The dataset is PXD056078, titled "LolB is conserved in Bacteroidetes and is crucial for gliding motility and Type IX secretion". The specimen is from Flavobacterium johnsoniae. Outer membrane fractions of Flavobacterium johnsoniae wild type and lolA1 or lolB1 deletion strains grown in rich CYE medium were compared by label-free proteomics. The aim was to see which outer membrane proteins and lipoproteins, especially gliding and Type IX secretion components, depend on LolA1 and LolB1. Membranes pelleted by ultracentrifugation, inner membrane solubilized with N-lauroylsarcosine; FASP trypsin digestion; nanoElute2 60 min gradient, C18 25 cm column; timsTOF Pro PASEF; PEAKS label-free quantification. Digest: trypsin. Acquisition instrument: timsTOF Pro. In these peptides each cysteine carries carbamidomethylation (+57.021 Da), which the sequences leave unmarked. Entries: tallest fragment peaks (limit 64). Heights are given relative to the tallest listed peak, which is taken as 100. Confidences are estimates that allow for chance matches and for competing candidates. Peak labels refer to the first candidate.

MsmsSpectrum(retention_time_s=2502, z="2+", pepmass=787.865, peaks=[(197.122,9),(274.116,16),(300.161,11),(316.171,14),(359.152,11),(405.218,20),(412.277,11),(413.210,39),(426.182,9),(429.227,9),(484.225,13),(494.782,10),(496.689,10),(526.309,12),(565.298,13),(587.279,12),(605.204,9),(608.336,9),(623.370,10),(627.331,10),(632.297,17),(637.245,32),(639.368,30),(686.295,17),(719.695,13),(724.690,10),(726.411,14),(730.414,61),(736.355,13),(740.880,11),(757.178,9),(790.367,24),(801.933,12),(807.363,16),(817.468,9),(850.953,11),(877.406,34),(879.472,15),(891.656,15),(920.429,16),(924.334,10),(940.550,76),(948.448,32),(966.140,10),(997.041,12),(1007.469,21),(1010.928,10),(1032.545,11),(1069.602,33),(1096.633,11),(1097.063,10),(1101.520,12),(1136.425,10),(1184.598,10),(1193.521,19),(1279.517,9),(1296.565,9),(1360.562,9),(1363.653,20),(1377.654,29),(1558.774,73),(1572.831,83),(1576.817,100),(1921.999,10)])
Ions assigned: b3 at 405.218, y7 at 920.429, y8 at 1007.469
Peptide call: QLYYSWMVAEER
P(correct): 90%
Modified residues: none
Elemental formula: C72H103N17O21S
Calculated mass: 1573.7235 Da
Measured neutral mass: 1573.715 Da